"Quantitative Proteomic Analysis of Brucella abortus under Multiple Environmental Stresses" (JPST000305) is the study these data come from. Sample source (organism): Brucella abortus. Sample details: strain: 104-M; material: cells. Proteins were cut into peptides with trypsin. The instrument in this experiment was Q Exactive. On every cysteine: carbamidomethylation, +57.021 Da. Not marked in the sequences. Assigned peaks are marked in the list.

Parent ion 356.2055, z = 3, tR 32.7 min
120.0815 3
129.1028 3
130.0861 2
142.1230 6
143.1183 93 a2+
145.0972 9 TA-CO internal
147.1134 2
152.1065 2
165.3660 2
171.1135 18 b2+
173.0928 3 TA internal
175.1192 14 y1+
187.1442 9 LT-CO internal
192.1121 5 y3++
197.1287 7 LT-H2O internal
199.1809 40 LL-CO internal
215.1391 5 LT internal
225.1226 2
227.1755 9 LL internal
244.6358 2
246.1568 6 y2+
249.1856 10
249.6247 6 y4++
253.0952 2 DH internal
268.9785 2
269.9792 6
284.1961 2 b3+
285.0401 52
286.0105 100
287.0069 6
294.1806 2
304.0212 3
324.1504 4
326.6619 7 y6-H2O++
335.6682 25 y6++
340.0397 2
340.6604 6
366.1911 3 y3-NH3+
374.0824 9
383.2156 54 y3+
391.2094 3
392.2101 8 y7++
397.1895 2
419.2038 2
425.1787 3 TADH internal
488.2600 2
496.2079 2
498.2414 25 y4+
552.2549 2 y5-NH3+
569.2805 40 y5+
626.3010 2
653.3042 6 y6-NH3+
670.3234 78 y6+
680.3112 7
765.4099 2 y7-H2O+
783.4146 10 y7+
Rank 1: GLLLTADHAR - 99%
Mods: none | Backbone bonds with an ion: 8 of 9 | Source protein: N-formylglutamate amidohydrolase (BruAb1_1735, Q57BD1) | Position in protein: 56-65 | Taxon: Brucella abortus | Measured neutral mass: 1065.595 Da | Residues the ladder does not order: G1-L2